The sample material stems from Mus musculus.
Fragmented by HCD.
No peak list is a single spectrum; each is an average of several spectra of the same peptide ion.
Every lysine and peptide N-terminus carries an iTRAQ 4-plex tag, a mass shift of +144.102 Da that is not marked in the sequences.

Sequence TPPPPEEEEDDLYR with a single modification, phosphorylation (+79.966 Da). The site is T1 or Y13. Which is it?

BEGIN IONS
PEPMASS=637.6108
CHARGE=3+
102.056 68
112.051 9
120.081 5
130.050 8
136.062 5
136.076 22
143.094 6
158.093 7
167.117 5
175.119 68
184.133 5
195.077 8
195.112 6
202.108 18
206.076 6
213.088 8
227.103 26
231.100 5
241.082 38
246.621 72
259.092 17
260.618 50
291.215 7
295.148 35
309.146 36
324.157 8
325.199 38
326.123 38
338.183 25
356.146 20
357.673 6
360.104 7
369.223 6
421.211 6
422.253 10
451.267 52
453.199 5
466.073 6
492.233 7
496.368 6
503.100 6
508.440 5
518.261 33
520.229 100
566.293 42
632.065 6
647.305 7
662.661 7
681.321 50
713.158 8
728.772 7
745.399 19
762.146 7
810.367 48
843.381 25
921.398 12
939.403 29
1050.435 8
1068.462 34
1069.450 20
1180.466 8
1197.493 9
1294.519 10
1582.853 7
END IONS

The observation of y3+ at 451.267, b3+ at 520.229 and y5+ at 681.321 is consistent with T1 and inconsistent with Y13. The site turns out to be T1: T[Phospho]PPPPEEEEDDLYR.

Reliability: 99%
Peak assignments:
m/z 175.119: y1+
m/z 338.183: y2+
m/z 451.267: y3+
m/z 566.293: y4+
m/z 681.321: y5+
m/z 810.367: y6+
m/z 939.403: y7+
m/z 1068.462: y8+
m/z 1197.493: y9+
m/z 326.123: b1+
m/z 520.229: b3+
m/z 843.381: b6+
m/z 158.093: y1-NH3+
m/z 921.398: y7-H2O+
m/z 1050.435: y8-H2O+
m/z 1180.466: y9-NH3+
m/z 325.199: b2-H3PO4+
m/z 422.253: b3-H3PO4+
m/z 745.399: b6-H3PO4+
m/z 492.233: a3+
m/z 167.117: int. PP-CO
m/z 195.112: int. PP
m/z 227.103: int. PE
m/z 231.100: int. EE-CO
m/z 241.082: int. EE-H2O
m/z 259.092: int. EE
m/z 324.157: int. PPE
m/z 356.146: int. PEE
m/z 360.104: int. EDD
m/z 421.211: int. PPPE
m/z 453.199: int. PPEE
m/z 518.261: int. PPPPE
m/z 647.305: int. PPPPEE
m/z 102.056: E immonium
m/z 136.076: Y immonium
m/z 1069.450: y8+ isotope